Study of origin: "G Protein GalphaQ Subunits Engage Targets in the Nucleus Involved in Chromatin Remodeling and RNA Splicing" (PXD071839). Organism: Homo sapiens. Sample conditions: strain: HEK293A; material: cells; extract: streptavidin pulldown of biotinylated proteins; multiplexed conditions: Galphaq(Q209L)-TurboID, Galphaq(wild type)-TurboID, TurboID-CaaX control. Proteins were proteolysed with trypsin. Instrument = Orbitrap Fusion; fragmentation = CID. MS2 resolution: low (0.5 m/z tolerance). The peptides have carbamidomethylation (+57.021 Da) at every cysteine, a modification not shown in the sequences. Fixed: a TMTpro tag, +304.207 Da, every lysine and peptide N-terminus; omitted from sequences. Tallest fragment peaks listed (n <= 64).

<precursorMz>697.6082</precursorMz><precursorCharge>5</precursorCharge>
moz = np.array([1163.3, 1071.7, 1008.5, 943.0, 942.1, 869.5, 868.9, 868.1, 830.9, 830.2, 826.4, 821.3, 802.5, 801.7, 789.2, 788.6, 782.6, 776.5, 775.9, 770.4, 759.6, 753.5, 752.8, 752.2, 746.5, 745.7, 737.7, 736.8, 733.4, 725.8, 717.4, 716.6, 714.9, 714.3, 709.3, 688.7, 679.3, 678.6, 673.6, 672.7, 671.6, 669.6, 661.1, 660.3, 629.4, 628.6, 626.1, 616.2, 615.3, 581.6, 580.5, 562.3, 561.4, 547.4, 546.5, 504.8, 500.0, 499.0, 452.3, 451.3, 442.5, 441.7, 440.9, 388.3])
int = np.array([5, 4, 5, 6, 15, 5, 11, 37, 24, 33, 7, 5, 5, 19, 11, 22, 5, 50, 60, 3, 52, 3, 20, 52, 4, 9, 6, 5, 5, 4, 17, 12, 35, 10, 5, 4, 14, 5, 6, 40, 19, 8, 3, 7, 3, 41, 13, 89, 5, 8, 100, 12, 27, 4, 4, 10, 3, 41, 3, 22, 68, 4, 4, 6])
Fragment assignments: 451.3 (y1), 442.5 (y2^2), 499.0 (y3^2), 580.5 (y4^2), 616.2 (y5^2), 672.7 (y6^2), 801.7 (y8^2), 745.7 (y11^3), 788.6 (y12^3), 733.4 (b4), 1008.5 (b6), 504.8 (b6^2), 561.4 (b7^2), 626.1 (b8^2), 669.6 (b9^2), 942.1 (b11^2), 1163.3 (b15^2), 452.3 (y1+i)
Possible identities:
  ADLEM[+15.9949]QIESLKEELAYLKK (high, 99%)
PTMs: oxidation on M5 | Elemental formula: C132[13C]28H267N27[15N]8O46S | Share of listed intensity explained: 44% | Protein match: Keratin, type I cytoskeletal 14 (KRT14, P02533) | Residues: 233-251 | Neutral mass: 3483.005 Da | Residues the ladder does not order: A1-E4, M5-Q6, L10-K11